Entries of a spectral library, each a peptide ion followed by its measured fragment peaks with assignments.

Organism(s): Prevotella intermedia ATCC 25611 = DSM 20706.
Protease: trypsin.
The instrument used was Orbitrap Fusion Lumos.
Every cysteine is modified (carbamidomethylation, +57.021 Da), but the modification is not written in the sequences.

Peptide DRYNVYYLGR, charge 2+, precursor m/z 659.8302
> (112.0866;4) (imm. R-NH3)
> (113.0706;1)
> (115.0863;2)
> (116.0703;1)
> (129.1020;3)
> (136.0754;15) (imm. Y)
> (147.1126;1)
> (157.1082;1) (y1-H2O)
> (158.0921;6) (y1-NH3)
> (171.1490;2)
> (172.1079;2)
> (175.1188;16) (y1)
> (213.0867;2)
> (215.1137;8) (y2-NH3)
> (230.1135;1)
> (232.1403;5) (y2)
> (237.0982;2)
> (249.1597;1)
> (255.1087;20) (b2-NH3)
> (272.1354;6) (b2)
> (278.1134;2) (internal-YN)
> (327.1337;1) (internal-YY)
> (328.1980;5) (y3-NH3)
> (345.2245;5) (y3)
> (377.1835;2) (internal-YNV)
> (392.1931;1)
> (401.1457;1)
> (418.1719;4) (b3-NH3)
> (435.1992;1) (b3)
> (452.2251;1)
> (487.1943;1)
> (491.2610;2) (y4-NH3)
> (508.2878;9) (y4)
> (532.2148;4) (b4-NH3)
> (549.2418;2) (b4)
> (585.2866;1)
> (593.8041;11) (y9-NH3 2+)
> (602.3171;100) (y9 2+)
> (614.2579;1)
> (620.3156;4) (a5)
> (629.3224;4)
> (630.3098;1)
> (631.2833;3) (b5-NH3)
> (637.8344;1)
> (638.8205;2)
> (642.3123;1)
> (642.8076;2)
> (648.3101;10) (b5)
> (650.8255;11) (precursor-H2O 2+)
> (651.3199;23) (precursor-NH3 2+)
> (654.3246;1) (y5-NH3)
> (671.3508;21) (y5)
> (681.3359;1)
> (770.4186;9) (y6)
> (780.4030;1)
> (783.3786;3) (a6)
> (794.3464;2) (b6-NH3)
> (811.3726;13) (b6)
> (859.4098;2)
> (867.4355;3) (y7-NH3)
> (884.4617;12) (y7)
> (895.4335;2)
> (946.4401;5) (a7)
> (974.4359;14) (b7)
> (1029.5128;1)
> (1030.5052;2) (y8-NH3)
> (1047.5245;21) (y8)
> (1059.5240;5) (a8)
> (1087.5184;6) (b8)
> (1102.5170;1)
> (1116.5438;3) (a9)
> (1144.5430;8) (b9)
> (1162.5522;5)
ID confidence: high

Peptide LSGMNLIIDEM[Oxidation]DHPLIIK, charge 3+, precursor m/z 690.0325
> (110.0710;72) (imm. H)
> (120.0805;41)
> (129.1020;84) (y1-H2O)
> (130.0860;34) (y1-NH3)
> (136.0755;41)
> (147.1126;57) (y1)
> (155.1177;11)
> (169.1338;9)
> (173.1283;39) (a2)
> (175.1189;20)
> (183.1128;21) (b2-H2O)
> (185.1647;13)
> (197.1283;17)
> (199.1805;100)
> (200.1393;39)
> (201.1233;31) (b2)
> (209.1036;10)
> (211.1441;10)
> (213.0870;8)
> (215.1391;12)
> (223.1553;18)
> (225.1234;9)
> (226.1187;10)
> (227.1756;39)
> (228.1344;41)
> (229.1183;16)
> (235.1190;32)
> (240.1344;37) (b3-H2O)
> (243.1338;19)
> (246.0906;12)
> (251.1503;11)
> (258.1451;28) (b3)
> (260.1969;36) (y2)
> (266.1250;38)
> (277.1551;10)
> (292.1406;16)
> (294.1482;11)
> (303.1125;35) (internal-GMN)
> (306.1685;12)
> (313.1870;18)
> (341.2186;24) (internal-NLI)
> (342.2025;14) (internal-IID)
> (373.2814;10) (y3)
> (390.1452;11) (internal-SGMN)
> (405.2248;12)
> (410.2037;9)
> (416.1969;17) (internal-GMNL)
> (458.2070;12)
> (486.2027;23) (b5-NH3)
> (503.2286;22) (b5)
> (508.2534;14)
> (534.2686;10)
> (556.2969;13) (y9 2+)
> (571.2929;17)
> (583.4193;36) (y5)
> (599.2897;13) (b6-NH3)
> (611.3148;11)
> (613.8081;15) (y10 2+)
> (614.3121;17) (y10 2+ iso1)
> (616.3125;13) (b6)
> (621.3361;15)
> (624.3455;10)
> (638.3499;12) (y11-CH4SO 2+)
> (647.3527;11)
> (658.8401;10)
> (670.3516;33) (y11 2+)
> (695.3964;9)
> (720.4030;19)
> (720.4778;25) (y6)
> (725.3986;11)
> (726.8930;19) (y12 2+)
> (757.9022;30)
> (778.3829;11)
> (783.4348;12) (y13 2+)
> (816.4092;9)
> (819.4731;23)
> (835.5041;12) (y7)
> (888.4647;9)
> (890.4620;10)
> (967.4216;14)
> (1007.5245;17)
> (1016.5050;9)
> (1071.5256;15)
> (1080.5048;23)
> (1108.5421;10)
> (1112.5880;10)
> (1116.5789;10)
> (1162.6102;24) (y10-CH4SO)
> (1193.5876;19)
> (1220.6274;11)
> (1221.6326;15)
> (1226.6097;36) (y10)
> (1247.6655;9)
> (1250.6047;11)
> (1257.7166;11)
> (1275.6929;31) (y11-CH4SO)
> (1306.6697;9)
> (1339.6943;42) (y11)
> (1452.7825;13) (y12)
> (1453.7832;13) (y12 iso1)
ID confidence: high

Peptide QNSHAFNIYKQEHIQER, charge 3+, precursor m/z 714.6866
> (110.0709;12) (imm. H)
> (129.1019;40)
> (136.0753;18) (imm. Y)
> (175.1187;15) (y1)
> (181.0605;4)
> (197.1030;5)
> (198.0871;5)
> (209.1031;7) (internal-HA)
> (225.0980;11) (b2-H2O)
> (226.0820;6) (b2-NH3)
> (243.1087;6) (b2)
> (262.1186;5) (internal-FN)
> (292.1659;8) (internal-YK)
> (296.1355;4) (internal-SHA)
> (304.1615;5) (y2)
> (312.1301;4) (b3-H2O)
> (330.1403;4) (b3)
> (333.1557;6) (internal-AFN)
> (341.6854;8) (y5 2+)
> (391.1726;12) (b7-H2O 2+)
> (421.1942;3)
> (422.1786;14)
> (432.2203;19) (y3)
> (433.7174;5)
> (446.2414;3) (internal-AFNI)
> (447.7147;5) (b8-H2O 2+)
> (449.1897;5) (b4-H2O)
> (450.1735;15) (b4-NH3)
> (461.2307;7) (y7-H2O 2+)
> (461.7250;8) (y7-NH3 2+)
> (467.2000;3) (b4)
> (470.2365;3) (y7 2+)
> (493.2154;4)
> (520.2267;5) (b5-H2O)
> (521.2112;13) (b5-NH3)
> (534.2834;11) (y8 2+)
> (538.2369;3) (b5)
> (545.3044;22) (y4)
> (604.9777;5) (y14 3+)
> (605.3103;7) (y14 3+ iso1)
> (615.8150;12) (y9 2+)
> (633.9881;3) (y15 3+)
> (634.3217;6) (y15 3+ iso1)
> (640.2916;4)
> (648.8141;5)
> (650.2903;12)
> (657.3232;4) (b11-H2O 2+)
> (658.3200;4)
> (668.2801;7) (b6-NH3)
> (670.3308;3)
> (672.3499;4)
> (682.3633;40) (y5)
> (685.3046;3) (b6)
> (686.3149;3)
> (691.6663;3)
> (697.3378;7)
> (702.6786;3)
> (703.0120;13)
> (703.3420;28)
> (708.6850;34) (precursor-H2O 3+)
> (709.0159;100) (precursor-NH3 3+)
> (720.8717;3) (y11-NH3 2+)
> (722.3414;4) (b12-NH3 2+)
> (729.3789;8) (y11 2+)
> (776.8726;4)
> (781.3385;10) (b7-H2O)
> (782.3251;21) (b7-NH3)
> (790.8698;6) (b13-NH3 2+)
> (793.3977;3) (y6-H2O)
> (794.4006;7) (y12-NH3 2+)
> (799.3475;6) (b7)
> (802.9135;15) (y12 2+)
> (811.4062;43) (y6)
> (829.4241;3) (y13-H2O 2+)
> (829.9193;4) (y13-NH3 2+)
> (838.4312;20) (y13 2+)
> (838.9331;24) (y13 2+ iso1)
> (847.4175;4)
> (867.4147;5)
> (877.3974;3)
> (894.4238;10) (b8-H2O)
> (895.4095;24) (b8-NH3)
> (903.4474;7)
> (906.9605;12) (y14 2+)
> (912.4355;8) (b8)
> (921.4519;4) (y7-H2O)
> (922.4417;9) (y7-NH3)
> (939.4647;58) (y7)
> (950.4764;10) (y15 2+)
> (950.9783;13) (y15 2+ iso1)
> (975.9611;3) (b16-NH3 2+)
> (1012.9808;3)
> (1013.4810;4)
> (1057.4866;7) (b9-H2O)
> (1058.4775;10) (b9-NH3)
> (1067.5593;32) (y8)
> (1075.5005;5) (b9)
> (1186.5715;3) (b10-NH3)
> (1230.6226;20) (y9)
> (1458.7639;3)
ID confidence: high

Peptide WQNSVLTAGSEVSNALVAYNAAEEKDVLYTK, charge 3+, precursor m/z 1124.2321
> (129.1020;12) (y1-H2O)
> (130.0650;8)
> (136.0754;11) (imm. Y)
> (147.1125;12) (y1)
> (159.0915;100) (imm. W)
> (170.0599;23)
> (187.0864;12)
> (202.0822;14) (internal-NS)
> (204.1130;35)
> (243.1088;12) (internal-QN)
> (248.1605;34) (y2)
> (273.1195;16) (internal-SNA)
> (283.1403;19) (internal-NSV-H2O)
> (287.1506;9) (a2)
> (298.1187;66) (b2-NH3)
> (301.1508;35) (internal-NSV)
> (312.1304;11) (internal-QNS-H2O)
> (315.1453;88) (b2)
> (330.1406;9) (internal-QNS)
> (349.1509;10) (internal-AYN)
> (366.1774;7)
> (384.1881;9)
> (386.2038;8) (internal-SNAL)
> (394.1723;9)
> (395.1351;9)
> (411.1978;9)
> (411.2243;39) (y3)
> (412.1602;8) (b3-NH3)
> (412.1836;14)
> (414.2356;10) (internal-NSVL)
> (428.1779;8)
> (429.1881;23) (b3)
> (464.1570;7)
> (481.1836;8)
> (485.2726;12)
> (498.2104;22) (b4-H2O)
> (499.1960;9) (b4-NH3)
> (516.2204;15) (b4)
> (524.3085;29) (y4)
> (527.2468;9)
> (541.2625;7)
> (545.2579;9)
> (552.2577;7)
> (563.2263;9)
> (569.2876;9)
> (570.2667;11)
> (580.2534;10)
> (587.2947;12) (a5)
> (597.2795;19) (b5-H2O)
> (598.2662;10) (b5-NH3)
> (615.2899;13) (b5)
> (619.3455;8)
> (623.3773;24) (y5)
> (628.2589;8)
> (640.3317;8)
> (645.2852;19)
> (683.3500;7)
> (711.3495;11) (b6-NH3)
> (716.3224;12)
> (728.3721;11) (b6)
> (738.4045;22) (y6)
> (741.3444;7)
> (755.8467;8)
> (764.3583;9)
> (772.8761;17)
> (785.4025;9)
> (807.9050;8) (y14 2+)
> (811.4059;8) (b7-H2O)
> (812.3926;10) (b7-NH3)
> (817.3691;15)
> (829.4129;9) (b7)
> (857.4345;13) (y15 2+)
> (866.4991;24) (y7)
> (883.4395;7) (b8-NH3)
> (912.4434;12)
> (930.4550;21)
> (992.4354;13)
> (995.5411;22) (y8)
> (1020.4706;9)
> (1029.5184;9)
> (1091.5023;22)
> (1133.5479;11)
> (1190.5697;8)
> (1195.6207;31) (y10)
> (1204.5856;14)
> (1236.1193;13) (y23 2+)
> (1266.6577;25) (y11)
> (1271.6375;9) (y24 2+)
> (1303.6539;9)
> (1322.1613;10) (y25 2+)
> (1367.6466;8)
> (1378.6998;12) (y26 2+)
> (1380.7002;41) (y12)
> (1529.2755;8)
> (1543.7634;43) (y13)
> (1597.7858;10) (y14-NH3)
> (1614.8004;83) (y14)
> (1713.8680;42) (y15)
> (1826.9509;17) (y16)
> (1897.9897;7) (y17)
ID confidence: high